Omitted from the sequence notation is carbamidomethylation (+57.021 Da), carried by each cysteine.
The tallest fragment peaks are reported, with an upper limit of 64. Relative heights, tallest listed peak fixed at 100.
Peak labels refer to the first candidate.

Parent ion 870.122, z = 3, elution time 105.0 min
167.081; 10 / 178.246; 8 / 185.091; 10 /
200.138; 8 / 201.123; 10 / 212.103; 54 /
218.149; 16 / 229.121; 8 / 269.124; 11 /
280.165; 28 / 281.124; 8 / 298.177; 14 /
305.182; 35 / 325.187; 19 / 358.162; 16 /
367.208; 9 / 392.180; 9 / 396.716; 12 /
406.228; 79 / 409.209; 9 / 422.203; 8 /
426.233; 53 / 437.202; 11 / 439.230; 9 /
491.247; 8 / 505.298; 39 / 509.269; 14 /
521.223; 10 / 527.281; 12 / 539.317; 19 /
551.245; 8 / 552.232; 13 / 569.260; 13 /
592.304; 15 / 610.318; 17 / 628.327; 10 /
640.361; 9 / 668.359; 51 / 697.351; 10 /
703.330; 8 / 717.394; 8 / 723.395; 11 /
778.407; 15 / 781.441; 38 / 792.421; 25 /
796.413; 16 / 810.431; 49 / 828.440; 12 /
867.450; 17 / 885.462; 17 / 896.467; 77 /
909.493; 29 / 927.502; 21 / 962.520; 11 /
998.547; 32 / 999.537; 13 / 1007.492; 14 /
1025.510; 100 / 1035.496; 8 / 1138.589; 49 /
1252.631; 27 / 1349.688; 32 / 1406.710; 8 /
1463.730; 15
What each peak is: 167.081: int PS-H2O | 185.091: int PS | 200.138: y2-H2O | 201.123: y2-NH3 | 212.103: int PN | 218.149: y2 | 269.124: int GPN | 280.165: b3-H2O | 298.177: b3 | 305.182: y3 | 325.187: int PNL | 358.162: int LED | 392.180: int DLY | 406.228: y4 | 426.233: int PSLQ | 491.247: int DLYV | 505.298: y5 | 521.223: int EDLY | 527.281: int PSLQT | 539.317: b5 | 628.327: int PSLQTT | 640.361: b6 | 668.359: y6 | 723.395: b7-H2O | 781.441: y7 | 810.431: b8-H2O | 828.440: b8 | 896.467: y8 | 909.493: b9-H2O | 927.502: b9 | 998.547: b10 | 1007.492: y9-H2O | 1025.510: y9 | 1138.589: y10 | 1252.631: y11 | 1349.688: y12 | 1406.710: y13 | 1463.730: y14
Plausible peptides:
  IPSLQTTSVAFGGPNLEDLYVTSAK (confident)
Formula: C117H186N28O39
Theoretical neutral mass: 2607.3432 Da
Matched intensity: 77%
Bonds covered: 19 of 24
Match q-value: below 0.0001
Neutral mass: 2607.344 Da

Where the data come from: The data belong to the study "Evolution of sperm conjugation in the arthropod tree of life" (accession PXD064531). Experimental condition: organism: Cuerna striata; material: spermatostyles (pooled from several males); extract: SDS-PAGE gel slice, in-gel tryptic digest; fraction: gel slice 2. Digest: trypsin. Data acquired on Orbitrap Fusion Lumos.